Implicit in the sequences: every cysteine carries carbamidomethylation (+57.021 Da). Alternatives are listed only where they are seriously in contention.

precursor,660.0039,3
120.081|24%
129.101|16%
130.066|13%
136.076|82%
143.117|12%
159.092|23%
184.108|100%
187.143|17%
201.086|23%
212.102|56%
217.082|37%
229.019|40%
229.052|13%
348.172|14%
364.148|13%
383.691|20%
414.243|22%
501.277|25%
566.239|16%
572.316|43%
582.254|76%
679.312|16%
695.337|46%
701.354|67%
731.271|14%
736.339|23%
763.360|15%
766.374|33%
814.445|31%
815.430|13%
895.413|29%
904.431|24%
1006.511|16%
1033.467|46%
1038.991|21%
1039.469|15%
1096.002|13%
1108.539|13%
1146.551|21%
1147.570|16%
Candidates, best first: {"EPYGHLGPAELLEASPAAR": 0.90}
Formula: C88H136N24O28
Calculated monoisotopic mass: 1976.9956 Da
Precursor mass error: -2.9 ppm
Backbone bonds with an ion: 5 of 18
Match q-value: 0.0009
Protein: Ribosomal oxygenase 1 (RIOX1, Q9H6W3)
Residues: 95-113
Taxon: Homo sapiens
Assignments: y4 414.243, y5 501.277, y6 572.316, y7 701.354, y8 814.445, b5-H2O 566.239, b6-H2O 679.312, b7-H2O 736.339, b9-H2O 904.431, b10-H2O 1033.467, b11-H2O 1146.551, immonium Y 136.076

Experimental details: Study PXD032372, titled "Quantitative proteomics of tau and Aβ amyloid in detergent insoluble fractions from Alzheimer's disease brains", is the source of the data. Biological source: Homo sapiens. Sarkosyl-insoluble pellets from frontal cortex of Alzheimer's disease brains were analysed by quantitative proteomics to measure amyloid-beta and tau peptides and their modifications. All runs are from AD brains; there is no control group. The sample: material: frontal cortex; clinical group: Alzheimer's disease. Proteolysis: trypsin. For these measurements the instrument was Orbitrap Eclipse and fragmentation was done by HCD.